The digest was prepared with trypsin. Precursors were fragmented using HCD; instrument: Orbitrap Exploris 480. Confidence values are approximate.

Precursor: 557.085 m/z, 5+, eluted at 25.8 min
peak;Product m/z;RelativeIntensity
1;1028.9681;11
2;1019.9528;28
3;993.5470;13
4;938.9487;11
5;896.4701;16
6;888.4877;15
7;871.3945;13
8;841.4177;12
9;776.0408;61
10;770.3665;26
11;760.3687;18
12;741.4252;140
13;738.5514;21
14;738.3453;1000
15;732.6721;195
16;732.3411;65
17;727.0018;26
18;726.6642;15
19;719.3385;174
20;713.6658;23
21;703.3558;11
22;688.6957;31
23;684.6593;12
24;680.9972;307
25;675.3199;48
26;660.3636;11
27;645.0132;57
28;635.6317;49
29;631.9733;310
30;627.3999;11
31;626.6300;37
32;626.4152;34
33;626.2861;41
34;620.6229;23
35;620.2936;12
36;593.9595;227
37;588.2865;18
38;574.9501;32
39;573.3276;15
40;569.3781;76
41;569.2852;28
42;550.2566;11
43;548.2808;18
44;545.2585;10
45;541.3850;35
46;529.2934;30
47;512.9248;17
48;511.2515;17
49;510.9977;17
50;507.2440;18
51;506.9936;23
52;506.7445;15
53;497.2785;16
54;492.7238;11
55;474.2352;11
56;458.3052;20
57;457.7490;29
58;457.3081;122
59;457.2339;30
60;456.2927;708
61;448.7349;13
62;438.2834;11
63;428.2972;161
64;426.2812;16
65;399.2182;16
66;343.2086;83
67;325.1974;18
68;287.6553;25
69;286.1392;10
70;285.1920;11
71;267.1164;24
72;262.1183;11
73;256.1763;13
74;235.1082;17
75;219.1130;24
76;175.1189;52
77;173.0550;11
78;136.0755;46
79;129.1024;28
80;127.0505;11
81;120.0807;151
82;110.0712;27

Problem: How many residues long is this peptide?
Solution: Length: 23 residues.

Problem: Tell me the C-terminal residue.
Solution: Arginine, written R.

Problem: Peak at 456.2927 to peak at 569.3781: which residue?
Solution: The gap comes to 113.0854. The residue that fits is leucine or isoleucine (L/I), residue mass 113.0841.

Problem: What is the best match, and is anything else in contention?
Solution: RVSLIGDFNGWNRESHPLERNER - almost certain, 99%

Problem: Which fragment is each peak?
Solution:
m/z 110.0712: imm. H
m/z 120.0807: b2-NH3^2+
m/z 173.0550: int. GD
m/z 175.1189: y1
m/z 256.1763: b2
m/z 262.1183: int. FN
m/z 285.1920: b5^2+
m/z 286.1392: int. IGD
m/z 287.6553: y4^2+
m/z 325.1974: b3-H2O
m/z 343.2086: b3
m/z 428.2972: a4
m/z 438.2834: b4-H2O
m/z 448.7349: y7-NH3^2+
m/z 456.2927: b4
m/z 457.2339: int. WNR
m/z 512.9248: y12^3+
m/z 541.3850: a5
m/z 569.3781: b5
m/z 574.9501: y13^3+
m/z 593.9595: y14^3+
m/z 631.9733: y15^3+
m/z 680.9972: y16^3+
m/z 719.3385: y17^3+
m/z 738.3453: y18^3+
m/z 741.4252: b7
m/z 760.3687: y12-NH3^2+
m/z 776.0408: y19^3+
m/z 888.4877: b8
m/z 938.9487: y15-NH3^2+

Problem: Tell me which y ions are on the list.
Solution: y1, y4, y12, y13, y14, y15, y16, y17, y18 and y19.

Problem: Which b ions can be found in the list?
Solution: b2, b3, b4, b5, b7 and b8.

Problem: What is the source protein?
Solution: 1,4-alpha-glucan branching enzyme (Amuc_1751, B2UML3), residues 76 to 98.